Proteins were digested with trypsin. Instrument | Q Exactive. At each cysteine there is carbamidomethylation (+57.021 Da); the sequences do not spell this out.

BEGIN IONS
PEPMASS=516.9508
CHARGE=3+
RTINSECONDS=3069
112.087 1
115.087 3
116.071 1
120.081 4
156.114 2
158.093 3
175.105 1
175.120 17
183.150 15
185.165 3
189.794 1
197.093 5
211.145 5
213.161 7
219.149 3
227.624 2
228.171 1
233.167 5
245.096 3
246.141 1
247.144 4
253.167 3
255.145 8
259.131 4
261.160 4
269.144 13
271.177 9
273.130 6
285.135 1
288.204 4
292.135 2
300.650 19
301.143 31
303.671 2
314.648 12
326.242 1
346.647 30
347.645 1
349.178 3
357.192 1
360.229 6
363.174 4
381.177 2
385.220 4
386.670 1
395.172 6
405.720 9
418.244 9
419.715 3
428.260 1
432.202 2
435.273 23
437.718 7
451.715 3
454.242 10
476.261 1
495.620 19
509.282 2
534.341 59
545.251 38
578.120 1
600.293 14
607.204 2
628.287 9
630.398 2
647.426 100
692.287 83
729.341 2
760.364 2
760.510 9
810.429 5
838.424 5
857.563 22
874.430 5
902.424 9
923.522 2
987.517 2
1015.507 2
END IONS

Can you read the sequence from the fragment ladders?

The precursor has m/z 516.9508 and charge 3+, which gives a neutral mass of 1547.831 Da.

We read the y series from the C-terminus, starting from water plus a proton (19.018):
y1 175.120: +156.102 = R
y2 288.204: +113.084 = L/I
y3 435.273: +147.069 = F
y4 534.341: +99.068 = V
y5 647.426: +113.085 = L/I
y6 760.510: +113.084 = L/I
y7 857.563: +97.053 = P
Mass difference, last y ion to MH+: 691.27 = an open gap

For the b series, read from the N-terminus and start from a proton (1.007):
b(n) 385.220: +384.213 = an open gap
b(n) 545.251: +160.031 = C(+57.02)
b(n) 692.287: +147.036 = M(+15.99)
b(n) 902.424: +210.137 = tentatively L/I + P, order unknown
b(n) 1015.507: +113.083 = L/I

Result: [gap 384.213]CM(ox)PLLVFLR, incomplete where a mass is shown. Mass does not tell L from I, so L stands for either.

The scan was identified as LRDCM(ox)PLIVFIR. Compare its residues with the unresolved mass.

384.213 Da is LRD, whose residues add up to 384.212.
Its calculated mass is 1547.832 Da, and the precursor gives 1547.831.

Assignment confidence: confident, 99%
Fragment annotation:
immonium R-NH3	112.087
immonium F	120.081
y1-NH3	158.093
y1	175.120
internal PL-CO	183.150
internal IV-CO	185.165
internal PL	211.145
internal IV	213.161
internal VF-CO	219.149
internal FI-CO	233.167
internal M(ox)P	245.096
internal VF	247.144
b2-NH3	253.167
internal FI	261.160
y2-NH3	271.177
b4^2+	273.130
y2	288.204
internal LIV	326.242
b5^2+	346.647
internal IVF	360.229
b3	385.220
b6^2+	395.172
y3-NH3	418.244
y3	435.273
b7^2+	451.715
precursor-CH4SO^3+	495.620
y4	534.341
b4	545.251
b5-CH4SO	628.287
y5-NH3	630.398
y5	647.426
b5	692.287
y6	760.510
b7-CH4SO	838.424
y7	857.563
a7	874.430
b7	902.424
a8	987.517
b8	1015.507